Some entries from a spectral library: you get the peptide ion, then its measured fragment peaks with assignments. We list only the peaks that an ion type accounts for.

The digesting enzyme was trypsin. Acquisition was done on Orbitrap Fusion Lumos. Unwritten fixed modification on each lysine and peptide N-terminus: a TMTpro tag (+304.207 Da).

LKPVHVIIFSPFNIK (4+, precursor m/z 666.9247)
110.071 (0.181) [H immonium]
213.160 (0.022) [int(VI)]
217.133 (0.086) [int(PF-CO)]
245.128 (0.045) [int(PF)]
305.215 (0.054) [whole tag]
359.171 (0.075) [int(PFN)]
395.265 (1.000) [b5^3+]
425.804 (0.150) [b2^2+]
428.287 (0.699) [b6^3+]
451.320 (0.642) [y1]
461.786 (0.076) [y5^2+]
465.982 (0.324) [b7^3+]
503.678 (0.135) [b8^3+]
523.864 (0.755) [b4^2+]
564.405 (0.147) [y2]
592.393 (0.881) [b5^2+]
641.927 (0.479) [b6^2+]
678.447 (0.239) [y3]
698.469 (0.376) [b7^2+]
755.013 (0.129) [b8^2+]
808.489 (0.035) [y4-NH3]
825.514 (0.109) [y4]
828.544 (0.030) [b9^2+]
829.050 (0.044) [b9^2+ 13C]
850.599 (0.027) [b2]
863.052 (0.042) [b10-H2O^2+]
872.063 (0.029) [b10^2+]
905.544 (0.031) [y5-NH3]
922.569 (0.172) [y5]
1009.597 (0.045) [y6]
1046.723 (0.021) [b4]
1156.661 (0.033) [y7]
Confidence in the match: confident

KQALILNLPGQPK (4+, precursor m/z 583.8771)
228.134 (0.038) [int(LN)]
274.690 (0.215) [y2^2+]
283.140 (0.275) [int(PGQ)]
305.214 (0.108) [whole tag]
451.320 (0.748) [y1]
468.810 (0.321) [b3^2+]
525.352 (0.846) [b4^2+]
548.373 (1.000) [y2]
581.894 (0.811) [b5^2+]
638.436 (0.534) [b6^2+]
695.457 (0.925) [b7^2+]
733.454 (0.065) [y4]
751.998 (0.201) [b8^2+]
813.482 (0.019) [y5-NH3]
830.505 (0.144) [y5]
1049.704 (0.021) [b4]
Confidence in the match: confident

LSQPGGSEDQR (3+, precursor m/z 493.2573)
303.177 (1.000) [y2]
305.215 (0.270) [whole tag]
390.305 (0.190) [a1]
418.298 (0.688) [b1]
423.190 (0.260) [y8^2+]
477.333 (0.112) [a2]
487.319 (0.393) [b2-H2O]
505.331 (0.361) [b2]
547.246 (0.105) [y4]
605.395 (0.163) [a3]
633.389 (0.394) [b3]
634.279 (0.125) [y5]
691.300 (0.279) [y6]
748.321 (0.924) [y7]
845.374 (0.652) [y8]
Confidence in the match: confident